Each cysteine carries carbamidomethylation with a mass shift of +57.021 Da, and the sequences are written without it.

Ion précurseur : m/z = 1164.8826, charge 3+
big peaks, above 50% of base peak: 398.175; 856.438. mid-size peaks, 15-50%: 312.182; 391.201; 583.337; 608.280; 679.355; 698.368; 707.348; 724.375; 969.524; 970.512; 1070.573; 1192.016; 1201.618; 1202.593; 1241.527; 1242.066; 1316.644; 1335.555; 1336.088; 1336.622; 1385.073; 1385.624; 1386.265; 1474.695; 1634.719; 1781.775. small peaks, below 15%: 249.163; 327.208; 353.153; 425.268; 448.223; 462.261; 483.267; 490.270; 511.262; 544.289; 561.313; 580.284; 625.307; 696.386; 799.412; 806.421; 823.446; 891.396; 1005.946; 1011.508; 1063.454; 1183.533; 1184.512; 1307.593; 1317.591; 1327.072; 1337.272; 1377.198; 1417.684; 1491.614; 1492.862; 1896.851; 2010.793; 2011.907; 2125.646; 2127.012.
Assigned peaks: 312.182 [y2 +HR], 425.268 [y3 +L], 583.337 [y5 +SA], 698.368 [y6 +D], 799.412 [y7 +T], 856.438 [y8 +G], 969.524 [y9 +I], 1070.573 [y10 +T], 1201.618 [y11 +M], 1316.644 [y12 +D], 1417.684 [y13 +T], 1474.695 [y14 +G], 1896.851 [y17 +DFC], 1005.946 [y18++ +N], 1063.454 [y19++ +D], 1192.016 [y22++ +GSI], 398.175 [b3 +YAY], 511.262 [b4 +L], 625.307 [b5 +N], 724.375 [b6 +V], 823.446 [b7 +V], 1011.508 [b9 +GM], 391.201 [y7-H2O++], 1183.533 [y22-NH3++], 1327.072 [y25-NH3++], 608.280 [b5-NH3], 707.348 [b6-NH3], 806.421 [b7-NH3], 483.267 [a4], 327.208 [internal LNV], 490.270 [internal YLNV]
Call: YAYLNVVGMVGSIDNDFCGTDMTIGTDSALHR (secure, 99%)
Modifications: only the fixed ones
Elemental formula: C149H230N40O51S3
Theoretical neutral mass: 3491.5796 Da
Mass error: +13.3 ppm
Share of listed intensity explained: 55%
Protein: ATP-dependent 6-phosphofructokinase, platelet type (PFKP, Q01813)
Organism: Homo sapiens
Order not fixed by the main ion series: Y1-Y3, G8-M9, G11-I13, D16-C18, S28-A29, H31-R32

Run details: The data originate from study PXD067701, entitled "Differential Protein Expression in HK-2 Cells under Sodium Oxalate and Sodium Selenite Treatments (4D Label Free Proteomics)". Derived from Homo sapiens. Recorded for this sample: strain: HK-2; material: cells. Proteins were proteolysed with trypsin. Instrument and fragmentation method: Q Exactive, HCD.